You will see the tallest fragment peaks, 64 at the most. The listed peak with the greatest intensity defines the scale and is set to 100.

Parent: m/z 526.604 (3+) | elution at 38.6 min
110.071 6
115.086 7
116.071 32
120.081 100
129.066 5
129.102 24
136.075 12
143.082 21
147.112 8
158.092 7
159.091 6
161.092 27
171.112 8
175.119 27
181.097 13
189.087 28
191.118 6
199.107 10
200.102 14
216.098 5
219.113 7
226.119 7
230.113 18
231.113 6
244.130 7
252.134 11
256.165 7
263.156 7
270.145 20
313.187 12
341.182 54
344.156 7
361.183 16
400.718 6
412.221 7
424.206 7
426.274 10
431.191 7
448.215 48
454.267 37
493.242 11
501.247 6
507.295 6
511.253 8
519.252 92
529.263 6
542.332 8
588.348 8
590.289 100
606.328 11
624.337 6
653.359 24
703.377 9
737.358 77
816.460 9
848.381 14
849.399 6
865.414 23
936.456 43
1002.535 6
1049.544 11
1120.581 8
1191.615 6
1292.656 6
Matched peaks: y1 (175.12); y3 (361.18); y3 2+ (181.10); y4 (448.22); y5 (519.25); y6 (590.29); y7 (737.36); y8 (865.41); y9 (936.46); y10 (1049.54); y11 (1120.58); y12 (1191.62); y13 (1292.66); b2 (189.09); b6 (529.26); y1-NH3 (158.09); y3-NH3 (344.16); y4-NH3 (431.19); y4-NH3 2+ (216.10); y5-H2O (501.25); y8-H2O 2+ (424.21); b6-H2O (511.25); b7-H2O (624.34); a2 (161.09); AA-CO internal (115.09); AA internal (143.08); TP-CO internal (171.11); FA-CO internal (191.12); TP internal (199.11); AQ internal (200.10); FA internal (219.11); TAA-H2O internal (226.12); AAS internal (230.11); TAA internal (244.13); PTA-H2O internal (252.13); AAI internal (256.17); PTA internal (270.15); IAQ internal (313.19); PTAA internal (341.18); PTAAI internal (454.27); immonium F (120.08)
Proposed sequence: STPTAAIAQFAASGER (high)
Mods: none; Calculated monoisotopic mass: 1576.7845 Da; Backbone bonds with an ion: 13 of 15; Protein: Pyruvate:ferredoxin oxidoreductase (nifJ, E6MEU9); Position in protein: 1014-1029

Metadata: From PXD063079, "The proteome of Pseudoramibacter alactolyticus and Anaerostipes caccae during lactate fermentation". Species listed for the study: Anaerostipes caccae and Pseudoramibacter alactolyticus. Sample details: material: cells; time: mid-exponential phase. Protease used: trypsin. Acquired on Q Exactive with HCD.